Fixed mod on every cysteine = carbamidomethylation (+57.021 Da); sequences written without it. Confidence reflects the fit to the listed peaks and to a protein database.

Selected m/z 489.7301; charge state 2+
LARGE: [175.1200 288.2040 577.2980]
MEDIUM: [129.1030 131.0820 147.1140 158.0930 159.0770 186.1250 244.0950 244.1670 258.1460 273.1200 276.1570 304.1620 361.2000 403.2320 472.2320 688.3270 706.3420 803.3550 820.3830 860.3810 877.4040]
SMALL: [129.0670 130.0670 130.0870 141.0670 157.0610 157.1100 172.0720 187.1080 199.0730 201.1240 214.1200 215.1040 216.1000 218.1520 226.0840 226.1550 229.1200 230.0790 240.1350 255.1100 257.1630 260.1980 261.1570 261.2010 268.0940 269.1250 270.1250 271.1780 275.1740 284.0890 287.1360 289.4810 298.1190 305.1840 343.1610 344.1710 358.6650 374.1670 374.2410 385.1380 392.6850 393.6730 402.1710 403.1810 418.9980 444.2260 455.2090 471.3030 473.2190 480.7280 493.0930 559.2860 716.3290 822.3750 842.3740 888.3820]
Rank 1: TGNESSVER
P(correct): 99%
Could also be: nothing close
Mods: none
Monoisotopic mass: 977.4414 Da
Mass error: +4.3 ppm
Matched intensity: 50%
Cleavages seen: 7 of 8
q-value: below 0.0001
Species: Arabidopsis thaliana
Order not fixed by the main ion series: none
Interpreted peaks: a2 131.08 | b2-H2O 141.07 | y1-H2O 157.11 | y1-NH3 158.09 | b2 159.08 | int. GN 172.07 | y1 175.12 | int. SV 187.11 | int. VE-CO 201.12 | int. NE-CO 216.10 | int. NE-H2O 226.08 | int. VE 229.12 | int. NE 244.10 | b3-H2O 255.11 | b3 273.12 | y2-NH3 287.14 | y2 304.16 | b4-NH3 385.14 | int. ESSV 403.18 | y3 403.23 | prec-H2O^2 480.73 | y5-H2O 559.29 | y5 577.30 | y6-H2O 688.33 | y6 706.34 | y7-NH3 803.36 | y7 820.38 | y8-NH3 860.38 | y8 877.40

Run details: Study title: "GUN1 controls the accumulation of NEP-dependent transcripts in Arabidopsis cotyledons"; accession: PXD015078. The sample was sourced from Arabidopsis thaliana. Soluble protein extracts from 6-day-old seedlings grown on plates with or without the plastid translation inhibitor lincomycin were analysed by DDA proteomics to find chloroplast transit peptide fragments. Wild type and gun1 mutants were compared; the runs here are wild type (Col-0) only. The sample: strain: Col-0; genotype: wild type; material: seedlings (cotyledons); treatment: lincomycin; time: 6 days after sowing; extract: soluble protein fraction. Enzyme used for proteolysis: trypsin. Run on Q Exactive.